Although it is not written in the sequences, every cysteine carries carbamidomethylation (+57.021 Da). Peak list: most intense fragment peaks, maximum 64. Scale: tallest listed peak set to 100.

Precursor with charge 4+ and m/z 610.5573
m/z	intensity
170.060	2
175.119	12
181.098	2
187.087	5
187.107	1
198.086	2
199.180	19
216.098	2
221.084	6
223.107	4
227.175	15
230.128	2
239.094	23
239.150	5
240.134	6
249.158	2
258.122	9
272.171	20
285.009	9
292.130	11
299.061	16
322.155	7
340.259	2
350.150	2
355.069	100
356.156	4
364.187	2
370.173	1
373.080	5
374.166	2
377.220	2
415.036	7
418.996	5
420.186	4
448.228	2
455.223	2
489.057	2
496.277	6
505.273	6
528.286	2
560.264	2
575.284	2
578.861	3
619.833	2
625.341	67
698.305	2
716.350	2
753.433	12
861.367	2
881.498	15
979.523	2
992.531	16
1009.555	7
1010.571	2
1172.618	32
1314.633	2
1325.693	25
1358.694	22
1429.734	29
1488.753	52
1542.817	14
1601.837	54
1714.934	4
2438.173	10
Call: ASQSVSSSYLAWYQQKPGQAPR
Certainty: 0.99
Mods: none
Chemical formula: C108H163N31O34
Calculated mass: 2438.1979 Da
Matched intensity: 38%
Bond coverage: 13 of 21
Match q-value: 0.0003
Protein match: Immunoglobulin kappa variable 3-20 (IGKV3-20, P01619)
Location: 45-66
Order not fixed by the main ion series: A1-S4, V5-S6, S7-Y9, G18-A20
Interpreted peaks: 175.119: y1 | 272.171: y2 | 356.156: b4-H2O | 364.187: SYL internal | 374.166: b4 | 377.220: y7++ | 420.186: YQQ internal | 455.223: b5-H2O | 505.273: y9++ | 528.286: y5 | 560.264: b6 | 625.341: y6 | 753.433: y7 | 881.498: y8 | 992.531: y9-NH3 | 1009.555: y9 | 1172.618: y10 | 1358.694: y11 | 1429.734: y12 | 1542.817: y13

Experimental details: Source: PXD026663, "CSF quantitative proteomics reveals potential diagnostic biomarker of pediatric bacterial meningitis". The sample was taken from Homo sapiens. CSF 50 ul, RapigestSF denaturation, DTT reduction, IAM alkylation, overnight trypsin digestion, desalting; nanoLC (EASY-nLC 1000) Q Exactive Plus, 120 min gradient, DDA HCD. Recorded for this sample: material: cerebrospinal fluid. Peptides were generated by digestion with trypsin. Note that fragments of known charge are reported as if singly charged.